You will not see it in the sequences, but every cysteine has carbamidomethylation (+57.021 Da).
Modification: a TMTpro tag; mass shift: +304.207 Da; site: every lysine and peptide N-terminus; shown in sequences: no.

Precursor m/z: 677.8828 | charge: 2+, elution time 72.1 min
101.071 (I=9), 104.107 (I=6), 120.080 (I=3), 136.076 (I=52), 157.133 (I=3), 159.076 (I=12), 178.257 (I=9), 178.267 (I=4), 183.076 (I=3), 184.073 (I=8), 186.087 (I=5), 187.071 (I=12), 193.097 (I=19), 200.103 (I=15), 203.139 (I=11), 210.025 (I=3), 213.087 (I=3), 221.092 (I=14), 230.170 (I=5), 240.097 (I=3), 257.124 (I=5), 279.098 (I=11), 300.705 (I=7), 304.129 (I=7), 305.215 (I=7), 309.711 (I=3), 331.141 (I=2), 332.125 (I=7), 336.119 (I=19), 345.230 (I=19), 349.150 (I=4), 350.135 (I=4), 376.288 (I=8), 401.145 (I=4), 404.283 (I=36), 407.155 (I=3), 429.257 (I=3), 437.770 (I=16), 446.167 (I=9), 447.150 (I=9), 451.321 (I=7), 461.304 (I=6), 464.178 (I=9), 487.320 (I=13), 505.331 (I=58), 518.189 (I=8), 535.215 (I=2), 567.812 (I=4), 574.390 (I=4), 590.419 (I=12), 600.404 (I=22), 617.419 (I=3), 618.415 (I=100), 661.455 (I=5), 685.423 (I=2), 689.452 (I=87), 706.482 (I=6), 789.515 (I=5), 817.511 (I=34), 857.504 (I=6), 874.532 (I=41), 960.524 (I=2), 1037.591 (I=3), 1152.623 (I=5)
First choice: VTIAQGYDAL
Match probability: 99%
Competing matches: none
Calculated mass: 1353.7465 Da
Precursor error: +3.4 ppm
Explained intensity: 78%
Bond coverage: 8 of 9
Precursor neutral mass: 1353.751 Da
Specificity: one end was not made by the enzyme
Ions assigned: 618.415 b3, 689.452 b4, 505.331 b2, 136.076 imm(Y), 874.532 b6, 404.283 b1, 817.511 b5, 600.404 b3-H2O, 193.097 int GY-CO, 336.119 int GYD, 200.103 int AQ, 221.092 int GY, 487.320 b2-H2O, 590.419 a3, 187.071 int DA, 159.076 int DA-CO, 279.098 int YD, 203.139 y2, 464.178 int QGYD, 101.071 imm(Q), 376.288 a1, 305.215 whole tag, 857.504 b6-NH3, 661.455 a4, 1152.623 b8, 186.087 int QG, 789.515 a5, 257.124 int AQG, 350.135 int YDA, 349.150 int QGY, 1037.591 b7, 407.155 int GYDA

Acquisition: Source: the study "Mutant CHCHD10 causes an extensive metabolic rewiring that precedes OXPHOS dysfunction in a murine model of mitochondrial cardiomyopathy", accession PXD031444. Organism of origin: Mus musculus. Sample conditions: material: heart. Digestion enzyme: trypsin. The fragmentation method was HCD, and the measurements were made on Orbitrap Fusion Lumos.